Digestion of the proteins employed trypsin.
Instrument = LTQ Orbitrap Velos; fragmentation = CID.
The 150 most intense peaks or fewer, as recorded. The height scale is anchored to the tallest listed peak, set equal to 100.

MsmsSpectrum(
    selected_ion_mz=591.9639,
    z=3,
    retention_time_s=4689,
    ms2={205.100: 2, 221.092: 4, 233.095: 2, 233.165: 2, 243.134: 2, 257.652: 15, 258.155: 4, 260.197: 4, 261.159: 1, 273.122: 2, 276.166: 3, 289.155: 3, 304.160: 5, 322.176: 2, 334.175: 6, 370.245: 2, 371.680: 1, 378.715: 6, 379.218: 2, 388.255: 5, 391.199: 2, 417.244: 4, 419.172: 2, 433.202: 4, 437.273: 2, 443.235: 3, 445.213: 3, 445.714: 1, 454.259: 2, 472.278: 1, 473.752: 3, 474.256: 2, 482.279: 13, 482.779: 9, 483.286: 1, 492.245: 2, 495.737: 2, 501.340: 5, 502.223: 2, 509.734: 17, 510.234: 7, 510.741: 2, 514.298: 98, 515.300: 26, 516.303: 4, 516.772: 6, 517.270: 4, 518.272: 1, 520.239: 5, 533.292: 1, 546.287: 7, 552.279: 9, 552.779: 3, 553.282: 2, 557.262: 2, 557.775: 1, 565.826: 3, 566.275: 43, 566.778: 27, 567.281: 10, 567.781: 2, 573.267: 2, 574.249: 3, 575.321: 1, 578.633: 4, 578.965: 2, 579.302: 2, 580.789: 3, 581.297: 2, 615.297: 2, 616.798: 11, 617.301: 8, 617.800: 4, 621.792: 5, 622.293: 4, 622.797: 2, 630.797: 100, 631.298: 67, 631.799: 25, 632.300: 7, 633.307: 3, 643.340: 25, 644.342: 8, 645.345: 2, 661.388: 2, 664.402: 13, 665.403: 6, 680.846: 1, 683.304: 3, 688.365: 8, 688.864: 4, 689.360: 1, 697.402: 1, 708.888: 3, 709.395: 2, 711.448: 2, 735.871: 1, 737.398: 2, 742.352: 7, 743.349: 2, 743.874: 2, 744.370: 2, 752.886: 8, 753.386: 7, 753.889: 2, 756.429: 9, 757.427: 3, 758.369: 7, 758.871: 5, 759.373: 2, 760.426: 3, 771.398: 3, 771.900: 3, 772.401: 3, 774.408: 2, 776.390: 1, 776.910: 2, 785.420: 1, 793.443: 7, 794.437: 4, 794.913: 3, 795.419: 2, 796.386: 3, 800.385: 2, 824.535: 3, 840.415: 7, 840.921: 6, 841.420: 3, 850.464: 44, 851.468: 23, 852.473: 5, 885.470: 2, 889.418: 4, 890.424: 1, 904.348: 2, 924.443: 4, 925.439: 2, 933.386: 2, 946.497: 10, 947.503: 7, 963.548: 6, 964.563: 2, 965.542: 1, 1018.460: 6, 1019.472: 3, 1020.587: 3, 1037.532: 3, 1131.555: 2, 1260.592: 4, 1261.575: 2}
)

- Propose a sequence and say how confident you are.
  GQ[Deamidated]YGHVVFELEPLER
Chance of being right: 85%

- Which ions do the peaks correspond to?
  YG internal: 221.092
EL internal: 243.134
y4^2+: 257.652
y4^2+ M+1: 258.155
y2: 304.160
y5^2+: 322.176
b7^2+: 371.680
y6^2+: 378.715
y6^2+ M+1: 379.218
y3: 417.244
y7^2+: 443.235
b8^2+: 445.213
b8^2+ M+1: 445.714
b9^2+: 509.734
b9^2+ M+1: 510.234
y4: 514.298
y4 M+1: 515.300
y4 M+2: 516.303
y8^2+: 516.772
y8^2+ M+1: 517.270
b10-18^2+: 557.262
b10^2+: 566.275
b10^2+ M+1: 566.778
b10^2+ M+2: 567.281
b10^2+ M+3: 567.781
b11-18^2+: 621.792
b11-18^2+ M+1: 622.293
b11-18^2+ M+2: 622.797
b11^2+: 630.797
b11^2+ M+1: 631.298
b11^2+ M+2: 631.799
b11^2+ M+3: 632.300
y5: 643.340
y5 M+1: 644.342
y5 M+2: 645.345
b13^2+: 735.871
b7: 742.352
b7 M+1: 743.349
y6: 756.429
y6 M+1: 757.427
b14^2+: 800.385
y7: 885.470
b8: 889.418
b8 M+1: 890.424
b9: 1018.460
b9 M+1: 1019.472
b10: 1131.555
b11: 1260.592

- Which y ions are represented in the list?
  y2, y3, y4, y5, y6, y7 and y8.

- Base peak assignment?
  The peak at m/z 630.797 belongs to b11^2+, i.e. the first 11 residues (GQYGHVVFELE), charge 2+.

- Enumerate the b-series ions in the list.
  b7, b8, b9, b10, b11, b13 and b14.